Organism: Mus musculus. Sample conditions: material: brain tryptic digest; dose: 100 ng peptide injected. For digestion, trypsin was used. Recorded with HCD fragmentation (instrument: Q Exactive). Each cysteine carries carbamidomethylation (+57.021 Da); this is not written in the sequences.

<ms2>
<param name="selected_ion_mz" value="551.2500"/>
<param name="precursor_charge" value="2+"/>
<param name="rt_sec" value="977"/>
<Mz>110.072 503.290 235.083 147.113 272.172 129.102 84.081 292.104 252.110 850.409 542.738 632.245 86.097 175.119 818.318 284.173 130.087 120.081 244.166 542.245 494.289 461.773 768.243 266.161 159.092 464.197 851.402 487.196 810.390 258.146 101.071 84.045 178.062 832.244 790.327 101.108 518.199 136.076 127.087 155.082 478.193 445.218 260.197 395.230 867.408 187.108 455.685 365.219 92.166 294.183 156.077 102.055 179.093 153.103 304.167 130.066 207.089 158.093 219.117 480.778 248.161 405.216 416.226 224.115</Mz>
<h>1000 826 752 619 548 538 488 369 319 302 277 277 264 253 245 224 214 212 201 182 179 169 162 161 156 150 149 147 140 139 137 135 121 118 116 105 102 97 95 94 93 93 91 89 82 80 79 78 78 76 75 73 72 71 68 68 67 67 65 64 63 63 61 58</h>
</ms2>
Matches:
#1 HN(-17.03)GPENWHK (prob. 0.75)
Observed mass: 1100.485 Da
Fragment matches: imm(H) (110.072) | b2 (235.083) | y1 (147.113) | y1-H2O (129.102) | imm(K-NH3) (84.081) | b3 (292.104) | precursor-NH3^2 (542.738) | b6 (632.245) | b7 (818.318) | y2 (284.173) | y1-NH3 (130.087) | precursor-H2O^2 (542.245) | y2-H2O (266.161) | imm(W) (159.092) | y6 (810.390) | imm(E-H2O) (84.045) | a7 (790.327) | imm(K) (101.108) | b5 (518.199) | b8^2 (478.193) | y7 (867.408) | imm(E) (102.055) | a2 (207.089)